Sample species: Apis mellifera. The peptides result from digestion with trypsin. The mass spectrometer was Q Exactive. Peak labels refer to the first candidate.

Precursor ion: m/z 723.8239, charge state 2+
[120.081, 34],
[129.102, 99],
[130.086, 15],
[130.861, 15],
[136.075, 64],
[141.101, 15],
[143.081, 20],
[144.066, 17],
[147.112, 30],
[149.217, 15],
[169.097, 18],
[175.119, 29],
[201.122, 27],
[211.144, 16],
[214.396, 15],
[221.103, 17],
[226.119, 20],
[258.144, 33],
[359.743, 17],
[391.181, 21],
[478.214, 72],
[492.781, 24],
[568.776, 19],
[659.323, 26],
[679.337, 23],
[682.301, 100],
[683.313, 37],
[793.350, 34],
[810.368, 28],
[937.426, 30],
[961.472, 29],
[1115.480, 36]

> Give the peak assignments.
- 147.112: y1
- 391.181: y3
- 478.214: y4
- 682.301: y6
- 810.368: y7
- 1115.480: y10
- 144.066: b1
- 129.102: y1-H2O
- 130.086: y1-NH3
- 258.144: y2-H2O
- 793.350: y7-NH3
- 120.081: immonium F

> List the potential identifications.
[+42.0106]-TSTGTFQGFSDEK - 0.99

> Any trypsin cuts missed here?
Missed sites: 0.

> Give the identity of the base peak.
The peak at m/z 682.301 is y6: the last 6 residues (GFSDEK), charge 1+.

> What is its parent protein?
Microtubule-associated protein Jupiter (551257, A0A7M7GM98), residues 2 to 14.